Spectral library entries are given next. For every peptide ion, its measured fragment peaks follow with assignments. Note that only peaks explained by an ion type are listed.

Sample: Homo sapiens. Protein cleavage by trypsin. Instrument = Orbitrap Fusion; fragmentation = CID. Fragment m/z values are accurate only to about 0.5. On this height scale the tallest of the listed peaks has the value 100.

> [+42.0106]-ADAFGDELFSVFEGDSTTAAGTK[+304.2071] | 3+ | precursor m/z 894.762
447.20	21	b4+
451.35	83	y1+
552.40	21	y2+
609.44	57	y3+
671.36	23	y11++ or b12++
680.46	26	y4+
733.48	16	y5-H2O+
734.49	21	y5-NH3+
735.86	53	b13++
745.07	95	y12++
748.33	33	b7+
794.70	47	y13++
837.82	64	y14++
852.65	17	y6+
861.39	84	b8+
862.30	28	b8+ M+1
911.67	58	y15++
915.97	21	b17++
1008.46	81	b9+
1009.46	27	b9+ M+1
1037.72	25	b20++
1095.47	21	b10+
1116.86	24	b22++
1118.78	100	y19++
1191.99	40	y20++
1194.51	21	b11+
1341.65	16	b12+ or y11+
How sure: 0.99